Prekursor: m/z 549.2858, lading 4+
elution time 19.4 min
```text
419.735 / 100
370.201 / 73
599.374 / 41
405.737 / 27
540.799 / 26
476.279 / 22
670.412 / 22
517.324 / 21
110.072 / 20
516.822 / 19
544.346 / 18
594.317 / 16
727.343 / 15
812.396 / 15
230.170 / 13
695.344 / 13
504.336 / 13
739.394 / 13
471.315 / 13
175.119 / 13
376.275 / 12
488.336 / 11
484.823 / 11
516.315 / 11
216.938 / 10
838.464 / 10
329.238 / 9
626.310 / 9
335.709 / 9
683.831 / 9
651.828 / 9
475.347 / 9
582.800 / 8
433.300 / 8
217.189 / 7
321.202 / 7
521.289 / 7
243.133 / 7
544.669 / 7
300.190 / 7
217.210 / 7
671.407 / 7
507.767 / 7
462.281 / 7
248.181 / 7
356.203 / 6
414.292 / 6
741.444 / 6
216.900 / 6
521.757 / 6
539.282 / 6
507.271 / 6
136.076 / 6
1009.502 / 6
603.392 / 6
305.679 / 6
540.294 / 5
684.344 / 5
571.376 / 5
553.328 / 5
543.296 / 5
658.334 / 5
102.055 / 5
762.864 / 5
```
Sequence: [TMT6plex]-ALGQAASDSSGPEDM[Oxidation]K[TMT6plex]R (very high)
Chemical formula: C84[13C]8H154N24[15N]2O33S
Precursor mass error: +1.8 ppm
Share of listed intensity explained: 26%
Bonds covered: 10 of 16
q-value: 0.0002
Protein match: Nodal modulator 1 (Nomo1, D3ZSA9)
Location: 1204-1220
Residues whose order the peaks leave open: A1-L2, G11-K16
Ions assigned: y1 +R 175.119, y7++ 539.282, y8++ +S 582.800, y9++ +S 626.310, y10++ +D 683.831, y11++ +S 727.343, y12++ +A 762.864, b2 +[TMT6plex]-AL 414.292, b3 +G 471.315, b4 +Q 599.374, b5 +A 670.412, b6 +A 741.444, y9-CH4SO++ 594.317, y10-CH4SO++ 651.828, y11-CH4SO++ 695.344, a4 571.376, imm(E) 102.055, cleaved tag 230.170

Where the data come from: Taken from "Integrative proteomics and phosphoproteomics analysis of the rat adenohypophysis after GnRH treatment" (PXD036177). The biological source of the sample is Rattus norvegicus. Recorded for this sample: material: adenohypophysis; multiplexed conditions: negative control and GnRH (gonadorelin) treated. enzyme=trypsin. Instrument: Q Exactive HF, HCD.